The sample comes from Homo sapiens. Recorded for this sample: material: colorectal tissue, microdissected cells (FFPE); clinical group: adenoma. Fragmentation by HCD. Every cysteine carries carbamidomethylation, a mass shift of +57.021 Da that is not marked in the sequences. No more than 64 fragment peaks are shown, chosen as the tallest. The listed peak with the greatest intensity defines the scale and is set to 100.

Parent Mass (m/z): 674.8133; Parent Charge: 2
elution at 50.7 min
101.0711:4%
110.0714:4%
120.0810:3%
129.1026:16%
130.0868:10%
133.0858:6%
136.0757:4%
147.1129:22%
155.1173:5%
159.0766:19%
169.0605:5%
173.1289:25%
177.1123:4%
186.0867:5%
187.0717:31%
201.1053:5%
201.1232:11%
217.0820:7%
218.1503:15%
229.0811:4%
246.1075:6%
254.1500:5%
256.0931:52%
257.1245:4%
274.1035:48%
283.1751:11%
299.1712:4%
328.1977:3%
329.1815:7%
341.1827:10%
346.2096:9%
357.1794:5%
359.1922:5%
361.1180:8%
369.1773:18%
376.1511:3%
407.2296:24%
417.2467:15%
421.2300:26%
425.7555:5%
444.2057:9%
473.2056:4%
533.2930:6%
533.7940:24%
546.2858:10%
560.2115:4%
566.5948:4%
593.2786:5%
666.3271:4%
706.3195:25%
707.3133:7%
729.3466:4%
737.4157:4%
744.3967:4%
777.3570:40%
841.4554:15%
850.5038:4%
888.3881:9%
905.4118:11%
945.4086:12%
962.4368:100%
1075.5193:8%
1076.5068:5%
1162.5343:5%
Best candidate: DASIGQACEAQAK - secure
Modified residues: only the fixed ones | Formula: C53H89N17O22S | Explained intensity: 68% | From protein: Signal recognition particle subunit SRP54 (SRP54, P61011) | Location: 222-234
Fragment annotation:
101.0711:4% <immonium Q>
110.0714:4% <?>
120.0810:3% <?>
129.1026:16% <y1-H2O>
130.0868:10% <y1-NH3>
133.0858:6% <?>
136.0757:4% <?>
147.1129:22% <y1>
155.1173:5% <?>
159.0766:19% <a2>
169.0605:5% <b2-H2O>
173.1289:25% <?>
177.1123:4% <?>
186.0867:5% <internal GQ>
187.0717:31% <b2>
201.1053:5% <?>
201.1232:11% <y2-NH3>
217.0820:7% <?>
218.1503:15% <y2>
229.0811:4% <?>
246.1075:6% <a3>
254.1500:5% <?>
256.0931:52% <b3-H2O>
257.1245:4% <internal GQA>
274.1035:48% <b3>
283.1751:11% <?>
299.1712:4% <internal IGQ>
328.1977:3% <y3-H2O>
329.1815:7% <y3-NH3>
341.1827:10% <?>
346.2096:9% <y3>
357.1794:5% <?>
359.1922:5% <?>
361.1180:8% <internal ACE>
369.1773:18% <b4-H2O>
376.1511:3% <?>
407.2296:24% <?>
417.2467:15% <y4>
421.2300:26% <?>
425.7555:5% <?>
444.2057:9% <b5>
473.2056:4% <y9-NH3++>
533.2930:6% <?>
533.7940:24% <?>
546.2858:10% <y5>
560.2115:4% <?>
566.5948:4% <?>
593.2786:5% <?>
666.3271:4% <?>
706.3195:25% <y6>
707.3133:7% <?>
729.3466:4% <?>
737.4157:4% <?>
744.3967:4% <?>
777.3570:40% <y7>
841.4554:15% <?>
850.5038:4% <?>
888.3881:9% <y8-NH3>
905.4118:11% <y8>
945.4086:12% <y9-NH3>
962.4368:100% <y9>
1075.5193:8% <y10>
1076.5068:5% <?>
1162.5343:5% <?>